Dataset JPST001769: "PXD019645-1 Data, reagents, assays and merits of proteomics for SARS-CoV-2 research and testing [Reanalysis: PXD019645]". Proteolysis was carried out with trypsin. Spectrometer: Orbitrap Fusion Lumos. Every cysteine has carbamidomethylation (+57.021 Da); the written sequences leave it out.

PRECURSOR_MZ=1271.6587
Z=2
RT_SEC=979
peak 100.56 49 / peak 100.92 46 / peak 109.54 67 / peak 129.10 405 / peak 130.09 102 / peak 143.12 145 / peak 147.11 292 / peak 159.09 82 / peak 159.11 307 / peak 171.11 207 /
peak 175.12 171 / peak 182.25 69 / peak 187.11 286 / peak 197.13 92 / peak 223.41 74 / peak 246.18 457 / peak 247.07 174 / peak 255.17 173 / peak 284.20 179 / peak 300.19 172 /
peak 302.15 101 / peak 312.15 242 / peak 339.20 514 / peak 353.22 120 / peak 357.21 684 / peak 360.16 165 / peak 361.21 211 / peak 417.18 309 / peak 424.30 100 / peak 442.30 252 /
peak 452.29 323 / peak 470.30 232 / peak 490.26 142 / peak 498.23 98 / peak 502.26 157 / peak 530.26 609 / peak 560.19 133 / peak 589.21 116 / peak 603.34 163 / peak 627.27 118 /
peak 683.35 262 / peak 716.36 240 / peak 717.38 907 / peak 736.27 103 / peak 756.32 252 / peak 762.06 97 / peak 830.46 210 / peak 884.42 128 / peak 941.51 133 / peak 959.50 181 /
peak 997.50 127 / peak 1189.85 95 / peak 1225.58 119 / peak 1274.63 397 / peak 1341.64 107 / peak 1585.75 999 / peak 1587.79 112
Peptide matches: {"SVIGLMDIKPVDWEEIGGLEDVK": "almost certain, 99%"}
Error: -0.3 ppm
Explained intensity: 66%
Order taken from the database: S1-V2, M6-D7, I8-D12, W13-E14
Labelled peaks:
| m/z | ion |
|---|---|
| 129.10 | y1-H2O |
| 130.09 | y1-NH3 |
| 143.12 | int. IG-CO |
| 147.11 | y1 |
| 159.09 | imm(W) |
| 159.11 | a2 |
| 171.11 | int. IG |
| 187.11 | b2 |
| 246.18 | y2 |
| 247.07 | int. MD |
| 284.20 | int. IGL |
| 300.19 | b3 |
| 302.15 | int. GLM |
| 312.15 | int. PVD |
| 339.20 | b4-H2O |
| 357.21 | b4 |
| 360.16 | int. LMD |
| 361.21 | y3 |
| 417.18 | int. GLMD |
| 442.30 | a5 |
| 452.29 | b5-H2O |
| 470.30 | b5 |
| 490.26 | y4 |
| 498.23 | int. PVDW |
| 603.34 | y5 |
| 716.36 | b7 |
| 717.38 | y7 |
| 756.32 | int. PVDWEE |
| 830.46 | y8 |
| 959.50 | y9 |
| 1274.63 | y11 |